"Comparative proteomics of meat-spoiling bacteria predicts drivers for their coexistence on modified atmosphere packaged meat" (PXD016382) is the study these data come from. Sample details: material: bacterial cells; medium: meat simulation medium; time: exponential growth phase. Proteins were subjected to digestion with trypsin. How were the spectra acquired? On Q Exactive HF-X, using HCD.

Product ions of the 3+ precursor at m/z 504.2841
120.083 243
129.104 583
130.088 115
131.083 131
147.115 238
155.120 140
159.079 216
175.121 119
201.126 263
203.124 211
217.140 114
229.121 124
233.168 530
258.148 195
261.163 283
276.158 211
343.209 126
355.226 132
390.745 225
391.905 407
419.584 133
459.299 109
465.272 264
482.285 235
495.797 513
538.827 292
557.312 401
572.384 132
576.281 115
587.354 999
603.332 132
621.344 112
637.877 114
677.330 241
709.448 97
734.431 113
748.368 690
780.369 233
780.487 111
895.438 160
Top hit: TGTDKEVAHLAIQK - very likely, 90%
Modified residues: none
Chemical formula: C65H111N19O22
Precursor error: +10.2 ppm
Share of listed intensity explained: 29%
Cleavages seen: 6 of 13
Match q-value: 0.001
Observed mass: 1509.830 Da
Specificity: one end was not made by the enzyme
Peak labels:
120.083 243 unassigned
129.104 583 y1-H2O+
130.088 115 y1-NH3+
131.083 131 a2+
147.115 238 y1+
155.120 140 unassigned
159.079 216 b2+
175.121 119 unassigned
201.126 263 unassigned
203.124 211 unassigned
217.140 114 unassigned
229.121 124 unassigned
233.168 530 unassigned
258.148 195 y2-NH3+
261.163 283 unassigned
276.158 211 unassigned
343.209 126 unassigned
355.226 132 y6++
390.745 225 y7++
391.905 407 unassigned
419.584 133 unassigned
459.299 109 y4+
465.272 264 unassigned
482.285 235 unassigned
495.797 513 y9-H2O++
538.827 292 unassigned
557.312 401 unassigned
572.384 132 y5+
576.281 115 unassigned
587.354 999 unassigned
603.332 132 unassigned
621.344 112 unassigned
637.877 114 unassigned
677.330 241 unassigned
709.448 97 y6+
734.431 113 unassigned
748.368 690 unassigned
780.369 233 unassigned
780.487 111 y7+
895.438 160 unassigned